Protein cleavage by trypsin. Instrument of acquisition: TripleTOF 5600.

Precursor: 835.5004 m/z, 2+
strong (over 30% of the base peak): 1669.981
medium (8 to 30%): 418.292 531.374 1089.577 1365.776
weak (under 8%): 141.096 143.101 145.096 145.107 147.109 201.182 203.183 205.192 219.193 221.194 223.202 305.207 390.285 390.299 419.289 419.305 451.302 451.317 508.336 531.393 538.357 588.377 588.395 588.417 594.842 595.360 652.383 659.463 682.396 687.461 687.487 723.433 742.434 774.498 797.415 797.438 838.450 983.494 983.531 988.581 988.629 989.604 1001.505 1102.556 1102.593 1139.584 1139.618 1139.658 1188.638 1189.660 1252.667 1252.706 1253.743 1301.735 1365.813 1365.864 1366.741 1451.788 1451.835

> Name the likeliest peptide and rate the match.
(itraq8)-IIGVSVDSSGK(itraq8)
ID confidence: almost certain
Other contenders: none found

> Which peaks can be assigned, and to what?
mz,ion
451.317,y1+ +K(itraq8)
508.336,y2+ +G
595.360,y3+ +S
682.396,y4+ +S
797.438,y5+ +D
983.531,y7+ +SV
1139.618,y9+ +GV
1252.706,y10+ +I
418.292,b1+ +(itraq8)-I
531.374,b2+ +I
588.395,b3+ +G
687.461,b4+ +V
774.498,b5+ +S
988.581,b7+ +VD
390.299,a1+
1669.981,p+
Probably mixed in: (itraq8)-RDGQTLNVLVTYDANSK(itraq8), charge 3, m/z 834.80; its peaks: y3+ 652.383, y5+ 838.450, y6+ 1001.505, y7+ 1102.556, b9+ 1301.735